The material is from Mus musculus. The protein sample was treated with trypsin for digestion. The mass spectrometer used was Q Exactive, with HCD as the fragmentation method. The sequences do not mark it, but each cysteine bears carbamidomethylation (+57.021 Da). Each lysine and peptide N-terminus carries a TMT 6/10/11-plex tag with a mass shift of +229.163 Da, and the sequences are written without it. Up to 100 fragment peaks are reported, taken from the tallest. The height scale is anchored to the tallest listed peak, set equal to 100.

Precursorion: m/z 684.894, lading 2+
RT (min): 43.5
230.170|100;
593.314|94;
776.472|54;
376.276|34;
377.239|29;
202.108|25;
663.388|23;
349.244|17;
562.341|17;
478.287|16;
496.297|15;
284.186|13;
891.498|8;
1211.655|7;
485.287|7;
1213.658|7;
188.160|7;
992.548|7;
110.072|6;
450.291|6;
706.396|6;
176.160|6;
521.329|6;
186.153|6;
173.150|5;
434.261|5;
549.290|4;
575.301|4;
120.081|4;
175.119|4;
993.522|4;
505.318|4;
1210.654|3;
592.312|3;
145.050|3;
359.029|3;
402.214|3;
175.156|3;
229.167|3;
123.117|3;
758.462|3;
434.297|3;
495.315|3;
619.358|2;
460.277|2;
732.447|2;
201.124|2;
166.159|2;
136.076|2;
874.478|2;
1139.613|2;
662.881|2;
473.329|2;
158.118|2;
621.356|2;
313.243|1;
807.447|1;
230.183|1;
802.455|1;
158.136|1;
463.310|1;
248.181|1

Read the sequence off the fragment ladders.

The 2+ precursor at m/z 684.894 corresponds to a neutral mass of 1367.773 Da.

y ladder as read from the C-terminus, with water plus a proton (19.018) as the base:
y1 376.276: +357.258 = K(+229.16)
y2 505.318: +129.042 = E
y3 562.341: +57.023 = G
y4 663.388: +101.047 = T
y5 776.472: +113.084 = L/I
y6 891.498: +115.026 = possibly D
y7 992.548: +101.050 = T
MH+ exceeds the last y ion by 376.23, corresponding to F with the terminal +229.16

b series, read from the N-terminus, beginning at a proton (1.007):
b1 377.239: +376.232 = F with the terminal +229.16
b2 478.287: +101.048 = T
b3 593.314: +115.027 = possibly D
b4 706.396: +113.082 = L/I
b5 807.447: +101.051 = T
Beyond the last b ion, up to the whole peptide (MH+, less water): 543.32 = perhaps K(+229.16) + W (order unknown)

Partial sequence: FT<gap 115.027>LTGEK. L is written for L/I.

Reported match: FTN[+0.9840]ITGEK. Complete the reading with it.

Gap 115.027 -> N[+0.9840] (115.027)
Whole peptide: calculated 1367.770 Da, measured 1367.773.

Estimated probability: 0.99
Matched peaks: whole tag = 230.17; b3 = 593.31; y5 = 776.47; y1 = 376.28; b1 = 377.24; y4 = 663.39; a1 = 349.24; y3 = 562.34; b2 = 478.29; y6 = 891.50; y7 = 992.55; a2 = 450.29; b4 = 706.40; b3-18 = 575.30; imm(F) = 120.08; y2 = 505.32; y5-18 = 758.46; b2-18 = 460.28; y6-17 = 874.48; b5 = 807.45